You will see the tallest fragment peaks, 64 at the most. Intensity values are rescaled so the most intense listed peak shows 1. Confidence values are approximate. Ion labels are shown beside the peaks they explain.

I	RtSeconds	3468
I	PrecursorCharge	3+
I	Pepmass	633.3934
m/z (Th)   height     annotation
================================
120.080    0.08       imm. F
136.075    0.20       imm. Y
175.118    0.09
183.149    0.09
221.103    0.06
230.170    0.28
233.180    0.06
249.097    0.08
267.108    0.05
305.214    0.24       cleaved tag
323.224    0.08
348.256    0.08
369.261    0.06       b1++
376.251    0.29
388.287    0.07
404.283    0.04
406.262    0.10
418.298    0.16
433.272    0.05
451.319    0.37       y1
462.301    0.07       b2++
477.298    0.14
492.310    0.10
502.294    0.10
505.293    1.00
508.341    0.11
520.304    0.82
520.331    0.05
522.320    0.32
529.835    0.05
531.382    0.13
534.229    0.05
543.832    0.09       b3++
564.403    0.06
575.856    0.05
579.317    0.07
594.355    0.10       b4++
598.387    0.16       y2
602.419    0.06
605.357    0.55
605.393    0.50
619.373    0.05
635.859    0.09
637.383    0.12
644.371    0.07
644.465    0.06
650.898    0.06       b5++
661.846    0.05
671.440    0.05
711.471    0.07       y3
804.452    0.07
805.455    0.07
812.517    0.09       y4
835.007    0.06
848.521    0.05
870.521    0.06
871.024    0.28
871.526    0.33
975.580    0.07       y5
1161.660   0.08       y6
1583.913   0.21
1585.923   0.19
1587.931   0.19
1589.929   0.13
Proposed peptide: (tmtpro)-K(tmtpro)WYTIFK(tmtpro) - 0.99
Modified residues: a TMTpro tag on the N-terminus, a TMTpro tag on K1 and a TMTpro tag on K7; Precursor error: -3.3 ppm; Source protein: Ubiquitin-like protein 5 (UBL5, Q9BZL1); Species: Homo sapiens; Order not fixed by the main ion series: none

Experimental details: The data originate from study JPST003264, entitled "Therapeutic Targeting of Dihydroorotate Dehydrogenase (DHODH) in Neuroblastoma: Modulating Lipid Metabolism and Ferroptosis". The sample was taken from Homo sapiens. Sample conditions: strain: SK-N-BE(2)C; material: cells; medium: DMEM with 10% fetal bovine serum; mixed conditions: Regorafenib vs DMSO vehicle, DHODH shRNA knockdown vs LacZ control; fraction: fraction 7. The digestion used trypsin. The instrument was Orbitrap Fusion Lumos, and the fragmentation method was HCD.